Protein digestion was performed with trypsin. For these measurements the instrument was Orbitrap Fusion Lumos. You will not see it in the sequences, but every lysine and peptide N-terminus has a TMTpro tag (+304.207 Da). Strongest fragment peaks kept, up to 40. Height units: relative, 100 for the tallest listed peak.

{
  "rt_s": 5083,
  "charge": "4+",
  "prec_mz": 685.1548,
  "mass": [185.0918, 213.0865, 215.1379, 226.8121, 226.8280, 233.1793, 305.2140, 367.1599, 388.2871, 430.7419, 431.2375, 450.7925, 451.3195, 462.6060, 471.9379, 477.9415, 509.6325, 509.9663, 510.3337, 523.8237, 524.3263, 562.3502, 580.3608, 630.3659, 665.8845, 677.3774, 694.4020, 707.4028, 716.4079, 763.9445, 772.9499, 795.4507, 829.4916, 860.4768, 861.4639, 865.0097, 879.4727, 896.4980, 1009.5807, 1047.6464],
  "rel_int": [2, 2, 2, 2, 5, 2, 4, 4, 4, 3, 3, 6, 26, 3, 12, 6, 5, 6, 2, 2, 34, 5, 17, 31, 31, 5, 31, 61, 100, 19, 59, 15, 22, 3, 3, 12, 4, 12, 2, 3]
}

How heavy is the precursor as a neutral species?
2736.590 Da, calculated as (m/z − 1.00728) × 4.

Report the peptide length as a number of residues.
16 amino acid residues.

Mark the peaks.
185.0918 is internal PD-CO, 213.0865 is internal PD, 215.1379 is internal TI, 305.2140 is tag ion, 450.7925 is b2^2, 451.3195 is y1, 524.3263 is b3^2, 562.3502 is y2-H2O, 580.3608 is y2, 630.3659 is b5^2, 665.8845 is b6^2, 677.3774 is y3-NH3, 694.4020 is y3, 707.4028 is b7-H2O^2, 716.4079 is b7^2, 763.9445 is b8-H2O^2, 772.9499 is b8^2, 795.4507 is y4, 829.4916 is b9^2, 865.0097 is b10^2, 879.4727 is y5-NH3, 896.4980 is y5, 1009.5807 is y6, 1047.6464 is b3

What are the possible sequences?
  KYFPDATILALTTNEK (confidence 99%)